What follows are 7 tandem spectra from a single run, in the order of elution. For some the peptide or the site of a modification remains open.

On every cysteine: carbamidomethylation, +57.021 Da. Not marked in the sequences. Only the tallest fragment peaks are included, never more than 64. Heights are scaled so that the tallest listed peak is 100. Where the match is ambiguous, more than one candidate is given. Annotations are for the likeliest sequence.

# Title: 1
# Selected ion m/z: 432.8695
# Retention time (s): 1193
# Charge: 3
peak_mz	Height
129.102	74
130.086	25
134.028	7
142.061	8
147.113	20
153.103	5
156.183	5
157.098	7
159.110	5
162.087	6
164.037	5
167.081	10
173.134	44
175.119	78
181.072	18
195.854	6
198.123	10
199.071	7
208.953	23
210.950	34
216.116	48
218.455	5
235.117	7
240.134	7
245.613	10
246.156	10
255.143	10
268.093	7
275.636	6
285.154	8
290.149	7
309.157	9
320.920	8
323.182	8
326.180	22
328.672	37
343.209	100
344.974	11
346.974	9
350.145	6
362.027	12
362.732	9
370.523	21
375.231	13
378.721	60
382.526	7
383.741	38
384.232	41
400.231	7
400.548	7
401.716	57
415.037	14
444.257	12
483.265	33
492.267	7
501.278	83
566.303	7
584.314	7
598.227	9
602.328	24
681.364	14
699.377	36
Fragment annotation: y1 = 175.119; y2 = 246.156; y3 = 343.209; y4 = 444.257; y5 = 501.278; y6 = 602.328; y7 = 699.377; b4++ = 216.116; b5 = 598.227; y3-NH3 = 326.180; y5-H2O = 483.265; y6-H2O = 584.314; y7-H2O = 681.364; y10-H3PO4++ = 492.267; b2-NH3 = 199.071
Possible peptides:
1) SQSKS(+79.97)PTGTPAR | favoured, 70%
2) SQS(+79.97)KSPTGTPAR | outside chance, 25%
The peaks do not settle the modification site.

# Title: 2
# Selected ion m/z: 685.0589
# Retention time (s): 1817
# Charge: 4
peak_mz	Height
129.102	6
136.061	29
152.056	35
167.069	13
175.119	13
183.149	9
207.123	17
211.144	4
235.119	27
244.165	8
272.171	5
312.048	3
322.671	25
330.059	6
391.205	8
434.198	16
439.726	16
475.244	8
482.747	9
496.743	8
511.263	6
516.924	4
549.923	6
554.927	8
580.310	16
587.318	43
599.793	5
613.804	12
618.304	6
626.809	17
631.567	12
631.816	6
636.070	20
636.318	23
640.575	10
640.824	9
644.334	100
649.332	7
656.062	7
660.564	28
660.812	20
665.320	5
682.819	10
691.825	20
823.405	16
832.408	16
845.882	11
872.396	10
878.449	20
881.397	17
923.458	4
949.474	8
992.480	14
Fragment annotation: y1 = 175.119; y4 = 434.198; y6 = 644.334; y6++ = 322.671; y8 = 878.449; y8++ = 439.726; y9 = 949.474; y9++ = 475.244; y11++ = 580.310; y15+++ = 549.923; b10-H3PO4 = 992.480; b10-H3PO4++ = 496.743; b12-H3PO4++ = 613.804; b16-H3PO4++ = 845.882; b17-H3PO4++ = 881.397; prec-H3PO4++++ = 660.564; internal PL-CO = 183.149; internal PH-CO = 207.123; internal PL = 211.144; internal PH = 235.119; prec-H3PO4++++ 13C = 660.812
Possible peptides:
1) S(+79.97)PSRPHPGGHPHSS(+79.97)PLAPHPISGDR | uncertain, 55%
2) SPS(+79.97)RPHPGGHPHSS(+79.97)PLAPHPISGDR | outside chance, 15%
3) S(+79.97)PSRPHPGGHPHS(+79.97)SPLAPHPISGDR | outside chance, 10%
The peaks do not settle the modification site.

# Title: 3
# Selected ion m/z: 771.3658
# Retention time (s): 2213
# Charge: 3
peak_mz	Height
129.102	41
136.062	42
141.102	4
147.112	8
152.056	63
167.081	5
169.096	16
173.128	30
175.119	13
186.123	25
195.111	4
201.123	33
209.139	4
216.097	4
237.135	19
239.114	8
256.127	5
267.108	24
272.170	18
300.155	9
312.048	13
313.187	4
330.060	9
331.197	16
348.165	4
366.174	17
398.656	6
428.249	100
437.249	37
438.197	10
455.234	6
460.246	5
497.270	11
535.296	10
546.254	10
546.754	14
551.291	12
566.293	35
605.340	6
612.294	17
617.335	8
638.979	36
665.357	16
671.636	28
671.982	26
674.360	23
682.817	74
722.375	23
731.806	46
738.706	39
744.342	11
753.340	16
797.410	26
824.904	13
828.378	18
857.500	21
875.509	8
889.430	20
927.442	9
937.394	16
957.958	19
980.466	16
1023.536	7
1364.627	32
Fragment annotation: y1 = 147.112; y3 = 331.197; y4 = 428.249; y13++ = 731.806; y18+++ = 671.636; b2 = 201.123; b4 = 437.249; b5 = 566.293; b6 = 665.357; b7 = 722.375; y1-H2O = 129.102; y3-H2O = 313.187; y5-H3PO4 = 497.270; y6-H3PO4 = 612.294; y8-H3PO4 = 828.378; y9-H3PO4 = 927.442; y13-H3PO4 = 1364.627; y13-H3PO4++ = 682.817; y16-H3PO4++ = 824.904; y17-H3PO4++ = 889.430; y18-H3PO4++ = 957.958; a2 = 173.128; prec-H3PO4+++ = 738.706; internal GK = 186.123; internal PP = 195.111; internal VH-CO = 209.139; internal VH = 237.135; internal HE-CO = 239.114; internal HE = 267.108; internal VHE-H2O = 348.165; internal VHE = 366.174; internal PPQD = 438.197
Possible peptides:
1) SLVHEVGKPPQDVTDDS(+79.97)PPSK | secure, 98%
Modifications: phosphorylation on S17
Formula: C96H155N26O38P
Precursor mass error: +1.0 ppm
Explained intensity: 62%

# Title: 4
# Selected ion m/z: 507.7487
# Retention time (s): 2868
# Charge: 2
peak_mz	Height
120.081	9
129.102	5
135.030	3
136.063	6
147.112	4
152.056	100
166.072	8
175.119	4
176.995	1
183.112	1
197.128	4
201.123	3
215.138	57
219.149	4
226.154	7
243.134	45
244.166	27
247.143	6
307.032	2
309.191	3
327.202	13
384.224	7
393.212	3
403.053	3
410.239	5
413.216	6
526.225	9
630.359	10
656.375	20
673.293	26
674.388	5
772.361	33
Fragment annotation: y1 = 147.112; y2 = 244.166; y4 = 526.225; y5 = 673.293; y6 = 772.361; b2 = 243.134; y1-H2O = 129.102; y2-H2O = 226.154; y3-H3PO4 = 327.202; y6-H3PO4 = 674.388; a2 = 215.138; internal VF-CO = 219.149; internal VF = 247.143; Imm-F = 120.081
Possible peptides:
1) LEVFTT(+79.97)PK | probable, 95%
Modifications: phosphorylation on T6
Formula: C44H72N9O16P
Precursor mass error: -0.6 ppm
Explained intensity: 57%

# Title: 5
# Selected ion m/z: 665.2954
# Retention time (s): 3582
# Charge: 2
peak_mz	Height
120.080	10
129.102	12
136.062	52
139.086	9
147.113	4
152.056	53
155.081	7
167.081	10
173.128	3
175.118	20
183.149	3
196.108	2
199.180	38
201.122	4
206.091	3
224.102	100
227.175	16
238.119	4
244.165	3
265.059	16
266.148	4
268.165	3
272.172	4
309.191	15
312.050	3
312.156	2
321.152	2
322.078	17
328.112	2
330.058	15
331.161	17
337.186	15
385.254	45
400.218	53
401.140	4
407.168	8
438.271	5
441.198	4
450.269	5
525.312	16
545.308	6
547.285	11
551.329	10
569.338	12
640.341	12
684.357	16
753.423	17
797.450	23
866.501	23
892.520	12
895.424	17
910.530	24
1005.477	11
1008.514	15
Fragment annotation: y1 = 175.118; y3 = 385.254; y7 = 895.424; y8 = 1008.514; b2 = 265.059; b3 = 322.078; y5-H3PO4 = 569.338; y7-H3PO4 = 797.450; y8-H3PO4 = 910.530; b2-H3PO4 = 167.081; b3-H3PO4 = 224.102; b4-H3PO4 = 337.186; b5-H3PO4 = 450.269; internal PG = 155.081; internal LL-CO = 199.180; internal LL = 227.175; internal PGL = 268.165
Possible peptides:
1) S(+79.97)PGLLDTT(+79.97)PIR | uncertain, 60%
2) S(+79.97)PGLLDT(+79.97)TPIR | outside chance, 35%
The peaks do not settle the modification site.

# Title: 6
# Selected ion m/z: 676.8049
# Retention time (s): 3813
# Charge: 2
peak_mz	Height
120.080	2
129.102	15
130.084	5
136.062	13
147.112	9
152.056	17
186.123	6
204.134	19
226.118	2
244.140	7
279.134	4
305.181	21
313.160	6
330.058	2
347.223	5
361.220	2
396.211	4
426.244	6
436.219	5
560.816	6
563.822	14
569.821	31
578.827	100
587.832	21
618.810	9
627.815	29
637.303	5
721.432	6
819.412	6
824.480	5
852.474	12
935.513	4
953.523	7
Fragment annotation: y1 = 147.112; y2 = 204.134; y3 = 305.181; y4 = 436.219; b2 = 244.140; b5 = 637.303; y1-H2O = 129.102; y1-NH3 = 130.084; y2-H2O = 186.123; b3-H3PO4 = 313.160; b4-H3PO4 = 426.244; b7-H3PO4 = 819.412; prec-H3PO4++ = 627.815
Possible peptides:
1) RSS(+79.97)LLS(+79.97)LMTGK | probable, 90%
2) RS(+79.97)SLLS(+79.97)LMTGK | outside chance, 10%
The peaks do not settle the modification site.
Modifications: phosphorylation on S3 and phosphorylation on S6
Formula: C50H95N15O22P2S
Precursor mass error: -1.4 ppm
Explained intensity: 34%

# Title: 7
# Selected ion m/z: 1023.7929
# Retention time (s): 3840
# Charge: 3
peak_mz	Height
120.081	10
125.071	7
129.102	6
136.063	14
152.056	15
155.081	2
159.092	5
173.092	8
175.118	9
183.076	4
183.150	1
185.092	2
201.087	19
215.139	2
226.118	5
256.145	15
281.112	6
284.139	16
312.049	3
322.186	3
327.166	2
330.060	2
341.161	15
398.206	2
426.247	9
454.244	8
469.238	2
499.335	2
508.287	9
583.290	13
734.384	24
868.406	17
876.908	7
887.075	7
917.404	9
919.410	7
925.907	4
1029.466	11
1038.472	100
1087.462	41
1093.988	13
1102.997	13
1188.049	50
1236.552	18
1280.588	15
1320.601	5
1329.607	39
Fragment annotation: y1 = 175.118; y4 = 508.287; y6 = 734.384; y15++ = 917.404; y18++ = 1087.462; y23+++ = 919.410; b2 = 201.087; y15-H3PO4++ = 868.406; y18-H3PO4++ = 1038.472; y19-H3PO4++ = 1102.997; y21-H3PO4++ = 1188.049; y23-H3PO4++ = 1329.607; b2-H2O = 183.076; a2 = 173.092; internal PQ = 226.118; internal PW-CO = 256.145; internal PW = 284.139; internal PWG = 341.161; internal LPWG = 454.244; internal PWGLE = 583.290; Imm-W = 159.092
Possible peptides:
1) EALPWGLEPQDVQSSDEMRS(+79.97)PEGYLR | favoured, 70%
2) EALPWGLEPQDVQSS(+79.97)DEMRSPEGYLR | outside chance, 10%
3) EALPWGLEPQDVQS(+79.97)SDEMRSPEGYLR | outside chance, 10%
The peaks do not settle the modification site.

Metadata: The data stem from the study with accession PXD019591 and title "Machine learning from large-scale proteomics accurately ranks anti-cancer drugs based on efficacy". Biological source: Homo sapiens. Proteomic and phosphoproteomic profiling of a panel of AML, esophageal and hepatocellular carcinoma cell lines, each grown in three independent cultures, to train a machine learning model that ranks anti-cancer drugs by efficacy. Runs are basal profiles without drug treatment. Conditions of this sample: material: cancer cell line. Digestion: trypsin. Instrument: Q Exactive Plus.